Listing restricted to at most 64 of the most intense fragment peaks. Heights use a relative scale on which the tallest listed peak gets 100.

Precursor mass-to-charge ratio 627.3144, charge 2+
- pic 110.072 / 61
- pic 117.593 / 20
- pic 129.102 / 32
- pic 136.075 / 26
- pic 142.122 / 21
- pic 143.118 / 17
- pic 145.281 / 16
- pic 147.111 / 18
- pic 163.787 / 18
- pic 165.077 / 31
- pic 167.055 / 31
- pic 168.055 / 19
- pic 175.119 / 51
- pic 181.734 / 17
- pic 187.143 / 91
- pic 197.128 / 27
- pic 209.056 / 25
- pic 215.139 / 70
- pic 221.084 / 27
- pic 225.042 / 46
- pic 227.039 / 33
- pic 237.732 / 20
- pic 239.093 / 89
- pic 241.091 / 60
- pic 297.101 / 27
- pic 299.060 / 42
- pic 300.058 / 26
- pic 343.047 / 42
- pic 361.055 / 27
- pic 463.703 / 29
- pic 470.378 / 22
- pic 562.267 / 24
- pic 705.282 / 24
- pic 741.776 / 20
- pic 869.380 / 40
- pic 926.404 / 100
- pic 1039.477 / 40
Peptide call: LTIGGSYSHYR
P(correct): 99%
Molecular formula: C56H84N16O17
Precursor mass error: -4.6 ppm
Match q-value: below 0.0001
Protein match: TonB-dependent receptor (NITMOv2_1614, A0A0K2GAR6)
Explained peaks: 175.119 (y1); 562.267 (y4); 869.380 (y7); 926.404 (y8); 463.703 (y8 2+); 1039.477 (y9); 215.139 (b2); 197.128 (b2-H2O); 187.143 (a2); 110.072 (imm. H); 136.075 (imm. Y)

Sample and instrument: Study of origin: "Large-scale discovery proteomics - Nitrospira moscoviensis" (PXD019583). Taxonomy: Nitrospira moscoviensis. Experimental condition: run type: fraction series; strain: M-1; genome: NZ_CP011801.1; material: cells; medium: NOB mineral salts medium with nitrite; setting: membrane bioreactor, steady state; extract: soluble protein fraction, high pH reversed-phase fractionated; fraction: high pH fraction 8. Proteins were cut into peptides with trypsin. The peptides were measured on Q Exactive.